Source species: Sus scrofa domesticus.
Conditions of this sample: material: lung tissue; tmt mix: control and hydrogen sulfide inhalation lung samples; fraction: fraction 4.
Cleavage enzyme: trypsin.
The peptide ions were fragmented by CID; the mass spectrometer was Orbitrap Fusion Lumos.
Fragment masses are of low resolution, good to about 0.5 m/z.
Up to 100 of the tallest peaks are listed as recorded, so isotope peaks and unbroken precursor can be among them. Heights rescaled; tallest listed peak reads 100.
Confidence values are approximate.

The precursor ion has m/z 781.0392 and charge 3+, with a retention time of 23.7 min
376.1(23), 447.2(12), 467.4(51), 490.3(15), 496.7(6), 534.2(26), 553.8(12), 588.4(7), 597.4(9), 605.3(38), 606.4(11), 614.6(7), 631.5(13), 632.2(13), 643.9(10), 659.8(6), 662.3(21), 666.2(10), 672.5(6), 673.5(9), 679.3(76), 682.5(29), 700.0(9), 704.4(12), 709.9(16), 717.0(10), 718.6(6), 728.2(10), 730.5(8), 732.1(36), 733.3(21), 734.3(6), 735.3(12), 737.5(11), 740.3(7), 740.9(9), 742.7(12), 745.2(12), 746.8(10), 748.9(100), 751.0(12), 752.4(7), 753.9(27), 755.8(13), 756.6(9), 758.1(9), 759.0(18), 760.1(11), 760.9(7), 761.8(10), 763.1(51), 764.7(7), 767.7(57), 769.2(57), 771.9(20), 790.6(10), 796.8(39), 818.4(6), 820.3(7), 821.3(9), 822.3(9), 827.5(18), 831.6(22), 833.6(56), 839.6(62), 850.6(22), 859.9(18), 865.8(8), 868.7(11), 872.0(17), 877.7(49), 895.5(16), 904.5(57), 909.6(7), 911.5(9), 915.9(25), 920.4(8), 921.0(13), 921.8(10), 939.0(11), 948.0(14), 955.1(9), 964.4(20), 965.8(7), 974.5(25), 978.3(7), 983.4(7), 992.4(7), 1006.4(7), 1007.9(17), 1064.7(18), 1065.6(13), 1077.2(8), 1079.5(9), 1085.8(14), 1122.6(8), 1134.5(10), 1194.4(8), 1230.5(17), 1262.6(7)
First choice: [TMT6plex]-SLSGEDSTQQTQTSGASASNR
Match probability: 0.99
Alternatives: none found
Modifications: a TMT 6/10/11-plex tag on the N-terminus | Theoretical neutral mass: 2340.0992 Da | Mass error: -1.5 ppm | Bond coverage: 11 of 20 | From protein: E3 ubiquitin-protein ligase RNF115 (RNF115, A0A287B0T0) | Precursor neutral mass: 2340.096 Da
Ion assignments:
b(16) 2+ 904.5
b(13) 2+ 796.8
y(6) 605.3
b(11) 2+ 682.5
y(5) 534.2
y(3) 376.1
y(7) 662.3
b(16)-H2O 2+ 895.5
y(4) 447.2
b(17)-H2O 2+ 939.0
y(6) isotope 606.4
b(9) 1134.5
y(11) 1079.5
b(18) 2+ 983.4
b(10) 1262.6
b(8) 1006.4
y(10) 978.3
b(6) 818.4